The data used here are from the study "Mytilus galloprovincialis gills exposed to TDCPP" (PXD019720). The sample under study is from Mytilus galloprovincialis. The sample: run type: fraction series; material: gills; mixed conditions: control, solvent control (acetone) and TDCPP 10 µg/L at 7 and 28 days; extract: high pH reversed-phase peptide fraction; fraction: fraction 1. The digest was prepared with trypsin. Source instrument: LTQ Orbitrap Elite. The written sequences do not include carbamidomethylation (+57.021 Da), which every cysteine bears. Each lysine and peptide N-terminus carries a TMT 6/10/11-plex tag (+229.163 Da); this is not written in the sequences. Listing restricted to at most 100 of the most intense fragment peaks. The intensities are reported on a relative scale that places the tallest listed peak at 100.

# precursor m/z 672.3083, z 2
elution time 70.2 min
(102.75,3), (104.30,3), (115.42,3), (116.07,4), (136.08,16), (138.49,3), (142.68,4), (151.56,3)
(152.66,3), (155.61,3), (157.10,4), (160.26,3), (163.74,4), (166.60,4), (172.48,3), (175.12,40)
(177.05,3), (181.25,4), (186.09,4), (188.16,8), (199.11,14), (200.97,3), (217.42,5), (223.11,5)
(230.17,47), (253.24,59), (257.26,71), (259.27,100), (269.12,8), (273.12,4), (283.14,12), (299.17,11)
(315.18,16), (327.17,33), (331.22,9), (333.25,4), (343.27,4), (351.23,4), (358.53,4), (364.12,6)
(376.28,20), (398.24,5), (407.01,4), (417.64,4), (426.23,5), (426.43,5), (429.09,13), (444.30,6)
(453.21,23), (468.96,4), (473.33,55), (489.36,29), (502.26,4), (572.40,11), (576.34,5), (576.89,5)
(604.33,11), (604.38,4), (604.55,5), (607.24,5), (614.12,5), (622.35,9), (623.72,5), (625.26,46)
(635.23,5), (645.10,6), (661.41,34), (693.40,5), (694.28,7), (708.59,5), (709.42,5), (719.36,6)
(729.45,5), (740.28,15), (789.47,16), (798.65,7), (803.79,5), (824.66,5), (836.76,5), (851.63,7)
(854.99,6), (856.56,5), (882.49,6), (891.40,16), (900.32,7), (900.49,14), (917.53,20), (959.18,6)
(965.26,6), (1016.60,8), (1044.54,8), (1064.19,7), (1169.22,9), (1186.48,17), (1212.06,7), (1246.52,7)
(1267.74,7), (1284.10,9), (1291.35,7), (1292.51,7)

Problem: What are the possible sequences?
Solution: TLCN(+0.98)GDYDR, confident, 99%

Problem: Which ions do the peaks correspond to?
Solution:
  175.12 y1
  453.21 y3
  625.26 y5
  740.28 y6
  900.32 y7
  331.22 b1
  444.30 b2
  604.33 b3
  719.36 b4
  891.40 b6
  273.12 y2-NH3
  607.24 y5-H2O
  576.34 a3
  136.08 immonium Y
  230.17 intact tag

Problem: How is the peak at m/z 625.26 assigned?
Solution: The signal at m/z 625.26 corresponds to y5, namely the last 5 residues (GDYDR), charge 1+.

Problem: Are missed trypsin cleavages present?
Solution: No site was missed.

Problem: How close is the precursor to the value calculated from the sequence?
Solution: Using the theoretical m/z of 672.3086, one obtains an error of -0.4 ppm.